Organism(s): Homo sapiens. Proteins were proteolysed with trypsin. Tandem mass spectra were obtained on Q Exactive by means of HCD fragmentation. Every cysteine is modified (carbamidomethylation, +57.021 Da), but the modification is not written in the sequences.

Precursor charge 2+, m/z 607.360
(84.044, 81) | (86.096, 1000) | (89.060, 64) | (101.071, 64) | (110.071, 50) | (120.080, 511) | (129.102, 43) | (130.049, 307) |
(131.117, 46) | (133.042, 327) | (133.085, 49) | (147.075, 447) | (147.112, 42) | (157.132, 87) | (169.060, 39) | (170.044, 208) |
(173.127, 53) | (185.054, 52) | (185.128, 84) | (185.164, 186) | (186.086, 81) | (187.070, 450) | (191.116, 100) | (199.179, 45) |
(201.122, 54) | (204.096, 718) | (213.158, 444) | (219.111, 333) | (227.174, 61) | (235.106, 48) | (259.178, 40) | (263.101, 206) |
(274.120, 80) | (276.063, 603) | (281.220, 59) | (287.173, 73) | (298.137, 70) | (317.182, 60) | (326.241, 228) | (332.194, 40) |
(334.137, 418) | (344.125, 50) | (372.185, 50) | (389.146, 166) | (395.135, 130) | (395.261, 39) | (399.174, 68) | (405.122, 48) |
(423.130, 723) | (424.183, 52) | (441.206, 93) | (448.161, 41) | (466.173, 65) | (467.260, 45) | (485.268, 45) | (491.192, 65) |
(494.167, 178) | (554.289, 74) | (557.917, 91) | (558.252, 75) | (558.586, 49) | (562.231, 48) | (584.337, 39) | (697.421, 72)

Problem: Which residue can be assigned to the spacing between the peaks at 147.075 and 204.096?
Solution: The gap equals 57.021 and corresponds to glycine (G), which has a residue mass of 57.021.

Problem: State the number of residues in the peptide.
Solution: Peptide length = 13 residues.

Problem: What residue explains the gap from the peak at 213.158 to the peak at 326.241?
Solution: The spacing comes out at 113.083. That corresponds to leucine or isoleucine (L/I), residue mass 113.084.

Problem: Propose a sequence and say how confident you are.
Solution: VLILGSGGLSIGQ (almost certain, 99%)

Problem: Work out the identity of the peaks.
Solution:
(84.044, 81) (immonium Q-NH3) | (86.096, 1000) (immonium L/I) | (89.060, 64) (?) | (101.071, 64) (immonium Q) | (110.071, 50) (?) | (120.080, 511) (?) | (129.102, 43) (?) | (130.049, 307) (y1-NH3) |
(131.117, 46) (?) | (133.042, 327) (?) | (133.085, 49) (?) | (147.075, 447) (y1) | (147.112, 42) (?) | (157.132, 87) (?) | (169.060, 39) (?) | (170.044, 208) (?) |
(173.127, 53) (?) | (185.054, 52) (?) | (185.128, 84) (?) | (185.164, 186) (a2) | (186.086, 81) (y2-H2O) | (187.070, 450) (y2-NH3) | (191.116, 100) (?) | (199.179, 45) (?) |
(201.122, 54) (?) | (204.096, 718) (y2) | (213.158, 444) (b2) | (219.111, 333) (?) | (227.174, 61) (?) | (235.106, 48) (?) | (259.178, 40) (?) | (263.101, 206) (?) |
(274.120, 80) (?) | (276.063, 603) (?) | (281.220, 59) (?) | (287.173, 73) (?) | (298.137, 70) (?) | (317.182, 60) (y3) | (326.241, 228) (b3) | (332.194, 40) (?) |
(334.137, 418) (?) | (344.125, 50) (?) | (372.185, 50) (?) | (389.146, 166) (?) | (395.135, 130) (?) | (395.261, 39) (?) | (399.174, 68) (?) | (405.122, 48) (?) |
(423.130, 723) (?) | (424.183, 52) (?) | (441.206, 93) (?) | (448.161, 41) (?) | (466.173, 65) (?) | (467.260, 45) (?) | (485.268, 45) (?) | (491.192, 65) (?) |
(494.167, 178) (?) | (554.289, 74) (?) | (557.917, 91) (?) | (558.252, 75) (?) | (558.586, 49) (?) | (562.231, 48) (?) | (584.337, 39) (?) | (697.421, 72) (b8)